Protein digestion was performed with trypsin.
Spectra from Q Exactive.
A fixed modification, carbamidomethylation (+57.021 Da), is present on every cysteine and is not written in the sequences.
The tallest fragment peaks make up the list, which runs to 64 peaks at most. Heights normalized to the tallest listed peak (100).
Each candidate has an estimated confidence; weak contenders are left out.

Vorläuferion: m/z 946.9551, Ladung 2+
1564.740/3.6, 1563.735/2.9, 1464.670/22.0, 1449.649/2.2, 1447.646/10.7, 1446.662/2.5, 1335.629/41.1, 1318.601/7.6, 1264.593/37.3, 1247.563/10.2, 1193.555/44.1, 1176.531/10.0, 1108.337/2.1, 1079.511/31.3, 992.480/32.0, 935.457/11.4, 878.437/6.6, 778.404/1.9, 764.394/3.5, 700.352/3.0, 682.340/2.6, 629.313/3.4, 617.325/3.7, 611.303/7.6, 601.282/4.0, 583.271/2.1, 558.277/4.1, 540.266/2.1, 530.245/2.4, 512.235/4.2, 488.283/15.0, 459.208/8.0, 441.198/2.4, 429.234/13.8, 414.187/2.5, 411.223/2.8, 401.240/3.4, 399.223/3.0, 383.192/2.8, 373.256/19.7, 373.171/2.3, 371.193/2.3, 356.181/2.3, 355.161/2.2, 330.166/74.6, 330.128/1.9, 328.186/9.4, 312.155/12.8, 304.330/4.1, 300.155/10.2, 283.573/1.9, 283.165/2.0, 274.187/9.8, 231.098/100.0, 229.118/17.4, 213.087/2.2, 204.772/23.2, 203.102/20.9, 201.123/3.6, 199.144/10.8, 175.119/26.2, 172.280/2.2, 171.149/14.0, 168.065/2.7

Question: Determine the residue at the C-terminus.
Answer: The residue is arginine (R).

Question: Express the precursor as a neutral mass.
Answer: Result 1891.896 Da; calc: (m/z − 1.00728) × 2.

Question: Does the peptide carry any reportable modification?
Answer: No, none.

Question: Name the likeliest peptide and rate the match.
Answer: TEVVEAANSGGNFEDVVR
Est. probability: 0.99

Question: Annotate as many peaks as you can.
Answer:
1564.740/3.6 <y15 M+1>, 1563.735/2.9 <y15>, 1464.670/22.0 <y14>, 1449.649/2.2 <none>, 1447.646/10.7 <y14-NH3>, 1446.662/2.5 <y14-H2O>, 1335.629/41.1 <y13>, 1318.601/7.6 <y13-NH3>, 1264.593/37.3 <y12>, 1247.563/10.2 <y12-NH3>, 1193.555/44.1 <y11>, 1176.531/10.0 <y11-NH3>, 1108.337/2.1 <none>, 1079.511/31.3 <y10>, 992.480/32.0 <y9>, 935.457/11.4 <y8>, 878.437/6.6 <y7>, 778.404/1.9 <none>, 764.394/3.5 <y6>, 700.352/3.0 <b7>, 682.340/2.6 <b7-H2O>, 629.313/3.4 <b6>, 617.325/3.7 <y5>, 611.303/7.6 <b6-H2O>, 601.282/4.0 <none>, 583.271/2.1 <none>, 558.277/4.1 <b5>, 540.266/2.1 <none>, 530.245/2.4 <none>, 512.235/4.2 <none>, 488.283/15.0 <y4>, 459.208/8.0 <none>, 441.198/2.4 <none>, 429.234/13.8 <b4>, 414.187/2.5 <none>, 411.223/2.8 <b4-H2O>, 401.240/3.4 <a4>, 399.223/3.0 <int VVEA>, 383.192/2.8 <none>, 373.256/19.7 <y3>, 373.171/2.3 <none>, 371.193/2.3 <int VEAA>, 356.181/2.3 <none>, 355.161/2.2 <none>, 330.166/74.6 <b3>, 330.128/1.9 <none>, 328.186/9.4 <int EVV>, 312.155/12.8 <b3-H2O>, 304.330/4.1 <none>, 300.155/10.2 <int VEA>, 283.573/1.9 <none>, 283.165/2.0 <none>, 274.187/9.8 <y2>, 231.098/100.0 <b2>, 229.118/17.4 <int EV>, 213.087/2.2 <b2-H2O>, 204.772/23.2 <none>, 203.102/20.9 <a2>, 201.123/3.6 <int EV-CO>, 199.144/10.8 <int VV>, 175.119/26.2 <y1>, 172.280/2.2 <none>, 171.149/14.0 <int VV-CO>, 168.065/2.7 <none>

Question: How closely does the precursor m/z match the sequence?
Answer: Error +2.4 ppm vs. calculated m/z 946.9529.

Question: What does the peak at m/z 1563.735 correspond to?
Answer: Identity of m/z 1563.735: y15 - the last 15 residues (VEAANSGGNFEDVVR), charge 1+.